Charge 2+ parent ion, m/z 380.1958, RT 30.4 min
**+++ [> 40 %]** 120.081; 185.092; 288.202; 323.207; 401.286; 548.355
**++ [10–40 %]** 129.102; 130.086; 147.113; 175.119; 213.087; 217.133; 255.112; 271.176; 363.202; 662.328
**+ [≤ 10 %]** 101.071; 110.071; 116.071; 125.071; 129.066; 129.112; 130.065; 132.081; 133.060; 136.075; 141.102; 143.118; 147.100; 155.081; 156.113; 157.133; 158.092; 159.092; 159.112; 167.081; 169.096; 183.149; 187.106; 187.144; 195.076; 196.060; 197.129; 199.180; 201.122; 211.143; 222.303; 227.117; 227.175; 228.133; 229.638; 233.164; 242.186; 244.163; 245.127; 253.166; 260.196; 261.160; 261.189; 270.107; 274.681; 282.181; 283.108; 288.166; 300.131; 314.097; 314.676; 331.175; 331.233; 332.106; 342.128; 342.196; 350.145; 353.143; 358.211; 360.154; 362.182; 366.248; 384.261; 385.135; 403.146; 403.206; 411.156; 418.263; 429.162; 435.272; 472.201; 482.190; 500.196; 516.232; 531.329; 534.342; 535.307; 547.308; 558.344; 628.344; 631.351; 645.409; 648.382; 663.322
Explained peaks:
147.11 → y1 +K
260.20 → y2 +I
331.23 → y3 +A
418.26 → y4 +S
547.31 → y5 +E
662.33 → y6 +D
213.09 → b2 +PD
342.13 → b3 +E
429.16 → b4 +S
500.20 → b5 +A
129.10 → y1-H2O
130.09 → y1-NH3
242.19 → y2-H2O
201.12 → y4-NH3^2+
195.08 → b2-H2O
482.19 → b5-H2O
185.09 → a2
472.20 → a5
314.10 → int. DES-H2O
332.11 → int. DES
403.15 → int. DESA
Interpretation: PDESAIK (confidence 0.90)
Precursor mass error: -5.2 ppm
Share of listed intensity explained: 25%
Bonds covered: 6 of 6
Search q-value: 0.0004
Order not shown by the fragments: none

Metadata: Taxonomy: Arabidopsis thaliana. Sample details: material: anthers; time: flower stage 12-15; genotype: QQS overexpression (35S:QQS-GFP); extract: anti-GFP immunoprecipitation. Protein digestion was performed with trypsin. MS instrument: LTQ | fragmentation: HCD.